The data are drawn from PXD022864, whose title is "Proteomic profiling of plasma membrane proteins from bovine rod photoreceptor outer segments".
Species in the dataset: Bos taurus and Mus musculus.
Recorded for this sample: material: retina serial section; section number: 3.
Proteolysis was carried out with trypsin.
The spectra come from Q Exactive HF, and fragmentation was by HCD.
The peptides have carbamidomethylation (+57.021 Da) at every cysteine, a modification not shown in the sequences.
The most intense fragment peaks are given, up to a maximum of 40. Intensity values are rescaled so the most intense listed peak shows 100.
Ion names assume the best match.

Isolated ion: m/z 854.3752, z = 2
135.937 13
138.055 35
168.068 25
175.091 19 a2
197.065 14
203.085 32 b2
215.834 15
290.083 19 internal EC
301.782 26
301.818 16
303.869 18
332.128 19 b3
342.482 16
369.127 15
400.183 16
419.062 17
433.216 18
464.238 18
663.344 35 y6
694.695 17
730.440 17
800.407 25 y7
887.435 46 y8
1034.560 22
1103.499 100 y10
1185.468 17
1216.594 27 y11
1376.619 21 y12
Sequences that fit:
1) MAECLSESHAQSTTR	confident, 99%
Mods: only the fixed ones
Share of listed intensity explained: 51%
Bond coverage: 7 of 14
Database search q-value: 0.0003
Protein: Potassium voltage-gated channel subfamily V member 2 (Kcnv2, Q8CFS6)
Position in protein: 545-559
Measured neutral mass: 1706.736 Da
Order not fixed by the main ion series: M1-A2, S6-E7, A10-R15